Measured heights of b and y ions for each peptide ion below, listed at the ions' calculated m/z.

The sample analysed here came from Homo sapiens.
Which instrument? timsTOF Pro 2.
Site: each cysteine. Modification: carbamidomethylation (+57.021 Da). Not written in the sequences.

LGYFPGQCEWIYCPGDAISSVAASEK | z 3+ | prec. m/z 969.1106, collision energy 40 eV
363.187 46 y3
481.245 49 b4
505.262 62 y5
567.786 37 y12^2
578.297 30 b5
604.330 37 y6
616.312 100 y13^2
691.362 9 y7
696.327 35 y14^2
763.377 30 b7
777.859 51 y15^2
778.394 64 y8
834.401 10 y16^2
891.478 33 y9
927.441 73 y17^2
962.515 45 y10
1052.451 15 b9
1077.542 49 y11
1164.517 23 y21^2
1213.044 25 y22^2
1231.616 54 y13
1238.530 23 b10
1286.578 46 y23^2
1351.614 4 b11
1391.647 11 y14
1514.677 10 b12
1674.708 6 b13

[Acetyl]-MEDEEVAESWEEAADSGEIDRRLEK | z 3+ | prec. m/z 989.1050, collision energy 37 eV
418.128 48 b3
547.170 31 b4
601.828 58 y10^2
676.213 38 b5
701.442 46 y5
730.379 40 y13^2
775.281 56 b6
846.319 32 b7
995.977 42 y17^2
1060.498 44 y18^2
1096.017 100 y19^2
1145.551 48 y20^2
1210.072 49 y21^2

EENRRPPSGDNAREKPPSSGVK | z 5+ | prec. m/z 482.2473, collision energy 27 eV
343.172 90 b5^2
477.267 59 y5
569.765 69 b10^2
574.320 24 y6
626.787 100 b11^2
685.338 58 b5
799.467 32 y8
928.510 6 y9

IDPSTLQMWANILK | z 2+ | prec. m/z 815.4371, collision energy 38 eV
260.197 95 y2
326.171 71 b3
373.281 41 y3
413.203 40 b4
487.324 62 y4
514.251 62 b5
558.361 72 y5
627.335 77 b6
744.440 72 y6
755.393 63 b7
875.481 100 y7
886.434 34 b8
1003.539 66 y8
1072.513 62 b9
1116.623 41 y9
1143.550 35 b10
1217.671 51 y10
1257.593 56 b11
1304.703 24 y11
1370.677 50 b12
1401.756 26 y12
1516.783 23 y13

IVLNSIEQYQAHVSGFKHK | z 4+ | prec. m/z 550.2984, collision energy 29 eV
213.160 44 b2
284.172 34 y2
326.244 9 b3
412.267 34 y3
440.287 35 b4
470.262 100 y8^2
505.780 28 y9^2
527.319 33 b5
616.357 38 y5
651.341 43 y11^2
703.389 7 y6
715.370 30 y12^2
779.892 46 y13^2
802.457 25 y7
836.434 29 y14^2
879.950 44 y15^2
897.504 14 b8
936.971 25 y16^2
939.516 11 y8
1010.553 28 y9
1138.612 9 y10
1301.675 14 y11

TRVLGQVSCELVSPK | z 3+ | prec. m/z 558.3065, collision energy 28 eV
328.198 47 b6^2
331.198 50 y3
357.224 44 b3
377.732 53 b7^2
416.715 46 y7^2
421.248 4 b8^2
430.266 57 y4
460.231 100 y8^2
470.309 20 b4
527.330 47 b5
543.350 35 y5
565.785 45 b10^2
655.389 35 b6
672.393 31 y6
754.457 43 b7
832.423 47 y7
841.489 46 b8
919.455 91 y8
1001.520 20 b9
1018.524 30 y9
1130.562 17 b10
1243.646 4 b11